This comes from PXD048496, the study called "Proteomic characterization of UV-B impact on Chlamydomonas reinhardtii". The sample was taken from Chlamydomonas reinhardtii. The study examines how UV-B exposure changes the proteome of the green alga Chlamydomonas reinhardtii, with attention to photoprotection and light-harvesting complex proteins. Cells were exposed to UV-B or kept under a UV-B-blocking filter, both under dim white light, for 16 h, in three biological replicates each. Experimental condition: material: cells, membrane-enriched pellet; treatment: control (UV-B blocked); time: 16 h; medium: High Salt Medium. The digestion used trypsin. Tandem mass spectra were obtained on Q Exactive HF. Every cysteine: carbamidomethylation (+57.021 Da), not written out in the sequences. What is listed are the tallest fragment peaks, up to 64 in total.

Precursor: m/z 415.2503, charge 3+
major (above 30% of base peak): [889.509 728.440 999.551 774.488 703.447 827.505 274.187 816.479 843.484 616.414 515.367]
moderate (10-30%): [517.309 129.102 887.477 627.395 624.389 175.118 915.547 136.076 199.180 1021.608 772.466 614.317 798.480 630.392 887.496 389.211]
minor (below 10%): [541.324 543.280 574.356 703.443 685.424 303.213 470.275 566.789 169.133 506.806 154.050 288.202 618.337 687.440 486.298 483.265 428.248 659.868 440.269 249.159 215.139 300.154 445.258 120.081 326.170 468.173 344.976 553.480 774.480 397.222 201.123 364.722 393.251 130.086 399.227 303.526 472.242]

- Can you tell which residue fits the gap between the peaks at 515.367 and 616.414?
  With a residue mass of 101.048, threonine (T) matches the gap of 101.047.

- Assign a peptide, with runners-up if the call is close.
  {"ILQDASTVIKR": 0.99}

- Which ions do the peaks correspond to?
  175.118 = y1 | 199.180 = a2 | 303.213 = y2 | 445.258 = y8^2 | 515.367 = y4 | 616.414 = y5 | 703.447 = y6 | 774.480 = y7 | 889.509 = y8 | 999.551 = y9-H2O